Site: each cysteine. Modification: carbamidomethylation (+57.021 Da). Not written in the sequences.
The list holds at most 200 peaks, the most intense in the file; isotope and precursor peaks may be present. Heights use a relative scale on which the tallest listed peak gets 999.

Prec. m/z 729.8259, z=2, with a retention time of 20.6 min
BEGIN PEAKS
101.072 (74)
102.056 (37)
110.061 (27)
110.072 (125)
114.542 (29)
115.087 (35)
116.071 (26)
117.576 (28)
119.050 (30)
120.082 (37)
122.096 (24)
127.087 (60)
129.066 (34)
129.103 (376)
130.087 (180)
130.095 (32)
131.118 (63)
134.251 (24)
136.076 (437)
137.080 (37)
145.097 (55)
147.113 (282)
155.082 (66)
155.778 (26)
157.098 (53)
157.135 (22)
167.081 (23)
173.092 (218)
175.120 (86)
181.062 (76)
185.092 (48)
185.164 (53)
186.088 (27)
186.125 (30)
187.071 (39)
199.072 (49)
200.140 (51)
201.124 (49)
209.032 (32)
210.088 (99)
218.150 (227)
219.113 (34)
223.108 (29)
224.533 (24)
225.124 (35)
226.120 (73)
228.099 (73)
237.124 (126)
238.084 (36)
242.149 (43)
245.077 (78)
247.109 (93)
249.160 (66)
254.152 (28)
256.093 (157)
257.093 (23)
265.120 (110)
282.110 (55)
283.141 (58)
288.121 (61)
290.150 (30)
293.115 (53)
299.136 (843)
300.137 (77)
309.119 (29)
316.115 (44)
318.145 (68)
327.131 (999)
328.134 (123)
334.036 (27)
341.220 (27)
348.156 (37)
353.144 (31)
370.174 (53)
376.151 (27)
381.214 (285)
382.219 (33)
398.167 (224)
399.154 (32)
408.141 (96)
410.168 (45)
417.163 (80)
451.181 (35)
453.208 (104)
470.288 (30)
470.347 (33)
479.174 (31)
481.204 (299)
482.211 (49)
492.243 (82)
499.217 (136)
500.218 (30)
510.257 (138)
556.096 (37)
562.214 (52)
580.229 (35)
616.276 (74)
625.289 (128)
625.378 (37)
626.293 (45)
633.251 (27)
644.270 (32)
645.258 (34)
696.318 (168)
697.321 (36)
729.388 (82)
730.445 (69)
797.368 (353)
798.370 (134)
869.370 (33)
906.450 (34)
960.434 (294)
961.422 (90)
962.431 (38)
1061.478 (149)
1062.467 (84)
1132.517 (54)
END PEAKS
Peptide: [Gln->pyro-Glu]-QSGAATYTADEYAK - high, 99%
Calculated monoisotopic mass: 1457.6311 Da | Error: +4.2 ppm | Explained intensity: 75% | Bond coverage: 12 of 13 | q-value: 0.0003 | Source protein: DUF4398 domain-containing protein (NITMOv2_0279, A0A0K2G6Y9) | Protein positions: 41-54 | Organism: Nitrospira moscoviensis | Observed mass: 1457.637 Da | Order taken from the database: Q1-S2
Peak assignments:
imm. Q: 101.072
imm. E: 102.056
int(GA): 129.066
y1-H2O: 129.103
y1-NH3: 130.087
imm. Y: 136.076
imm. Y isotope: 137.080
int(AT-CO): 145.097
y1: 147.113
int(AT-H2O): 155.082
int(AT): 173.092
b2-H2O: 181.062
int(AD): 187.071
b2: 199.072
y2-H2O: 200.140
y2-NH3: 201.124
y2: 218.150
a3: 228.099
int(TY-CO): 237.124
b3-H2O: 238.084
int(DE): 245.077
int(TY-H2O): 247.109
b3: 256.093
int(TY): 265.120
int(TAD): 288.121
int(EY): 293.115
a4: 299.136
a4 isotope: 300.137
b4-H2O: 309.119
int(ADE): 316.115
b4: 327.131
b4 isotope: 328.134
a5: 370.174
y3: 381.214
y3 isotope: 382.219
b5: 398.167
int(DEY): 408.141
int(TADE): 417.163
int(YTAD): 451.181
b6-H2O: 481.204
b6-H2O isotope: 482.211
y4-H2O: 492.243
b6: 499.217
b6 isotope: 500.218
y4: 510.257
y5: 625.289
y5 isotope: 626.293
b7-H2O: 644.270
b7-NH3: 645.258
y6: 696.318
y6 isotope: 697.321
y7: 797.368
y7 isotope: 798.370
y8: 960.434
y9: 1061.478
y10: 1132.517

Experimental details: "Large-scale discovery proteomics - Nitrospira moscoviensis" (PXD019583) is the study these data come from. The specimen is from Nitrospira moscoviensis. Sample details: strain: M-1; genome: NZ_CP011801.1; material: cells; medium: NOB mineral salts medium with nitrite; setting: membrane bioreactor, steady state; extract: membrane protein fraction (DDM solubilised). The sample was digested using trypsin. Data were collected on Q Exactive.